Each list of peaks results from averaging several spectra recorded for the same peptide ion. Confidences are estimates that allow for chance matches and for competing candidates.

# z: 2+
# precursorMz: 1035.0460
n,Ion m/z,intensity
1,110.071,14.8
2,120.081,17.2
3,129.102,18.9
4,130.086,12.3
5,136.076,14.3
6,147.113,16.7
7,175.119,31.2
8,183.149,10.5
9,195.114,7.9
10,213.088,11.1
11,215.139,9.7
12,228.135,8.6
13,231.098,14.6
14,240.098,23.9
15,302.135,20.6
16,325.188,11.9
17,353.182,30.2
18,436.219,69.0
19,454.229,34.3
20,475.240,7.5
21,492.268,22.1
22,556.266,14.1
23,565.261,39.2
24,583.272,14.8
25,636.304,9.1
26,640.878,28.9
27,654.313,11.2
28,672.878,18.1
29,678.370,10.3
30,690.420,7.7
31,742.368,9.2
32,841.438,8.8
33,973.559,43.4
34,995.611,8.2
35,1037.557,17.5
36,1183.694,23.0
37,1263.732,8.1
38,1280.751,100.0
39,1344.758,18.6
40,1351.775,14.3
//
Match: Q[Gln->pyro-Glu]QLTEAAPPLPVVSVPHM[Oxidation]R
How sure: near certain
Modifications: cyclisation to pyroglutamate on Q1 and oxidation on M18
Chemical formula: C92H149N25O27S
Theoretical neutral mass: 2068.0775 Da
Explained intensity: 84%
Bonds covered: 11 of 18
Protein match: Anthranilate synthase component 1 (trpE, P00895)
Residues: 217-235
Protein's organism: Escherichia coli
Order not fixed by the main ion series: Q1-Q2, P8-L10, P11-V12, S14-V15, P16-M18
What each peak is: 175.119 y1 | 556.266 y4 | 742.368 y6 | 841.438 y7 | 1037.557 y9 | 1344.758 y12 | 672.878 y12(2+) | 240.098 b2 | 353.182 b3 | 454.229 b4 | 583.272 b5 | 654.313 b6 | 492.268 y4-CH4SO | 678.370 y6-CH4SO | 973.559 y9-CH4SO | 1183.694 y11-CH4SO | 1280.751 y12-CH4SO | 640.878 y12-CH4SO(2+) | 1351.775 y13-CH4SO | 436.219 b4-H2O | 565.261 b5-H2O | 636.304 b6-H2O | 325.188 a3 | 195.114 PP internal | 213.088 TE-H2O internal | 215.139 LT internal | 231.098 TE internal | 302.135 TEA internal | 110.071 H immonium

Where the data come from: Species of origin: Escherichia coli. Fragmented by HCD.